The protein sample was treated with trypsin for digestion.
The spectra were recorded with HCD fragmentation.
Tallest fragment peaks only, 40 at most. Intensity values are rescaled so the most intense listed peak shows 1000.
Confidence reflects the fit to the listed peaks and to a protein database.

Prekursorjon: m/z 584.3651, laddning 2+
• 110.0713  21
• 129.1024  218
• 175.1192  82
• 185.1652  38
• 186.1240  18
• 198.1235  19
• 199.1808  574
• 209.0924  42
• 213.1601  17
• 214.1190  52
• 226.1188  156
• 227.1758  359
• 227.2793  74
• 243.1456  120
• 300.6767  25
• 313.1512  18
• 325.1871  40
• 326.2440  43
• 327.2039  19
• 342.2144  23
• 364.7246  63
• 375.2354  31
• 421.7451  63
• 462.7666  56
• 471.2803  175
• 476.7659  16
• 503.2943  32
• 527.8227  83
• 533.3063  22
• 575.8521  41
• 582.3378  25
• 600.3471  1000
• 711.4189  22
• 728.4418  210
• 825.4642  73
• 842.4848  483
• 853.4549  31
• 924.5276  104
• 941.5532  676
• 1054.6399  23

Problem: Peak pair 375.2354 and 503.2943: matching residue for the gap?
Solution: The gap comes to 128.0589. The residue that fits is glutamine (Q), residue mass 128.0586.

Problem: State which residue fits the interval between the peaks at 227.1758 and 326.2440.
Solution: Between the peaks lies a gap of 99.0682, matching valine (V), for which the residue mass is 99.0684.

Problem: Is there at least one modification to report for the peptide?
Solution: No.

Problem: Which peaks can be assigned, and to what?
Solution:
y1: 175.1192
y3: 375.2354
y4: 503.2943
y5: 600.3471
y5++: 300.6767
y6: 728.4418
y6++: 364.7246
y7: 842.4848
y7++: 421.7451
y8: 941.5532
y8++: 471.2803
y9: 1054.6399
y9++: 527.8227
b2: 227.1758
b3: 326.2440
y5-H2O: 582.3378
y6-NH3: 711.4189
y7-NH3: 825.4642
y8-NH3: 924.5276
y8-NH3++: 462.7666
a2: 199.1808
p-NH3++: 575.8521
int. IV-CO: 185.1652
int. VN-CO: 186.1240
int. PQ-CO: 198.1235
int. IV: 213.1601
int. VN: 214.1190
int. PQ: 226.1188
int. NK: 243.1456
int. PQS: 313.1512
int. IVN: 327.2039
int. VNK: 342.2144

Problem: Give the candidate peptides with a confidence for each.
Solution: LIVNKPQSLR
Match probability: 0.99

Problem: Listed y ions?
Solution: y1, y3, y4, y5, y6, y7, y8 and y9.